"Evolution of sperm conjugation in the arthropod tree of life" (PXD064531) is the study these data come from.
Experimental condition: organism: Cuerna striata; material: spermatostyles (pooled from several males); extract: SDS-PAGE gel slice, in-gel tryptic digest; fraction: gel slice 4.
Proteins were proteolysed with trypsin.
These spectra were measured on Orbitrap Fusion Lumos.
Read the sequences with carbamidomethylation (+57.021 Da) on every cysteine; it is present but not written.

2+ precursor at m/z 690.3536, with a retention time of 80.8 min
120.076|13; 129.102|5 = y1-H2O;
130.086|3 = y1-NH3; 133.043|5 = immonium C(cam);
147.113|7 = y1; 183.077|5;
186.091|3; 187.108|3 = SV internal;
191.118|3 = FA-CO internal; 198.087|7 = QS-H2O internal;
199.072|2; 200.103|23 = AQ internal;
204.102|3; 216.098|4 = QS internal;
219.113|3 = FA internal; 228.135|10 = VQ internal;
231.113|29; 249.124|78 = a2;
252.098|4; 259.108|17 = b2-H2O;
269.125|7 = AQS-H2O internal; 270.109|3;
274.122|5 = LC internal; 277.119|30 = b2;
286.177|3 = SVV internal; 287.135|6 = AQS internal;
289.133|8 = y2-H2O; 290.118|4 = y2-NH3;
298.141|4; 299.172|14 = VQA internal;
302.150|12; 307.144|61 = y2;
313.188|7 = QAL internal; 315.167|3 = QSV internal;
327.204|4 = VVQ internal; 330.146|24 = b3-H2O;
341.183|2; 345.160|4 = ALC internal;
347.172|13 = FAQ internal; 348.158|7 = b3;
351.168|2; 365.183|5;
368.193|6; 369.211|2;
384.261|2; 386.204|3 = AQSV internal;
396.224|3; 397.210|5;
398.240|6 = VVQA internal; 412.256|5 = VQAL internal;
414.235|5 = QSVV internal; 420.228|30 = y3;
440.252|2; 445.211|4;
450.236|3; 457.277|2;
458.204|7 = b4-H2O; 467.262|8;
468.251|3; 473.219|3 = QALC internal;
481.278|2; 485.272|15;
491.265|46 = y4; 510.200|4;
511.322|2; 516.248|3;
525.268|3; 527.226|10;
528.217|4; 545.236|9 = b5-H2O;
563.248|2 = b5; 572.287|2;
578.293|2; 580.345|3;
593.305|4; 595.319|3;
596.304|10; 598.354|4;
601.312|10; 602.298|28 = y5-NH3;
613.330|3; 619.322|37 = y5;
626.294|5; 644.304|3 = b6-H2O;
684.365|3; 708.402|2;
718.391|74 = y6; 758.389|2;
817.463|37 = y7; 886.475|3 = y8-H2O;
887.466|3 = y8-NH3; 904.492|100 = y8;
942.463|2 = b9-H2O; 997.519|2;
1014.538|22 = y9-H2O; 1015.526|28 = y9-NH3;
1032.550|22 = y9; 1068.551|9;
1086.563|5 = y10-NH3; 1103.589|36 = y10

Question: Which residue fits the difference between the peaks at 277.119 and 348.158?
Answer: Gap 71.039: alanine (A), residue mass 71.037.

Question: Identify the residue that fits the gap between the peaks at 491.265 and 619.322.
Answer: The gap amounts to 128.057; the matching residue is glutamine (Q) at residue mass 128.059.

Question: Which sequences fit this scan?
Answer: EFAQSVVQALCK (confident, 99%)

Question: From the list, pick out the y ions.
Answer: y1, y2, y3, y4, y5, y6, y7, y8, y9 and y10.

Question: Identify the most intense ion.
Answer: It is y8 at m/z 904.492: the last 8 residues (SVVQALCK), charge 1+.

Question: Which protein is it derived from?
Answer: Cytosol aminopeptidase (g.22071, A0A1B6F9Z0, Cuerna arida), residues 237 to 248 (not unique: other genes encoding it, 1).